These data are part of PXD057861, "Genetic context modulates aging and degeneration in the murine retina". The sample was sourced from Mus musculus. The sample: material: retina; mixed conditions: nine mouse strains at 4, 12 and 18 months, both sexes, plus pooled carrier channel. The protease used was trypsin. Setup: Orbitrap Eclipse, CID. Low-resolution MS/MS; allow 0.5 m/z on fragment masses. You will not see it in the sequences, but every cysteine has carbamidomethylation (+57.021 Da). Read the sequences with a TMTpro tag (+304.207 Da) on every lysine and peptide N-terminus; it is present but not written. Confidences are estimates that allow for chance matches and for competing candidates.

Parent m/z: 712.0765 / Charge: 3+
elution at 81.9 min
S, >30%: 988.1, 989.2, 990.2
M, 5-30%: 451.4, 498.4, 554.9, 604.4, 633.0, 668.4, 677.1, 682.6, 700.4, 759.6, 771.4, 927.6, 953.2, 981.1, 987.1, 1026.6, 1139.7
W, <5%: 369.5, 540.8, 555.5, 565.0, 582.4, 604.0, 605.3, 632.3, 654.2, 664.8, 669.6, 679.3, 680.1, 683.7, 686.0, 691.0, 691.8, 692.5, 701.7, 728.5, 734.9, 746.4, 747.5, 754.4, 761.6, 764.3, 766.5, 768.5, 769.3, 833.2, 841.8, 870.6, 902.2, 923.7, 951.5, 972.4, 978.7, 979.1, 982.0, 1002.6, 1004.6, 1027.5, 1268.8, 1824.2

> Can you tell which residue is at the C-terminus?
R, that is, arginine.

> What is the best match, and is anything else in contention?
KEEIVGVATFYNR [firm, 99%]

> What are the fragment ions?
y8	927.6
b4(2+)	554.9
b3(2+)	498.4
b5(2+)	604.4
b7(2+)	682.6
b6(2+)	633.0
y9	1026.6
y5	700.4
y6	771.4
y10	1139.7
b9-18(2+)	759.6
b10-18(2+)	833.2
y7	870.6
y11	1268.8
b11(2+)	923.7
b3-17	978.7
b9(2+)	768.5
y9+i	1027.5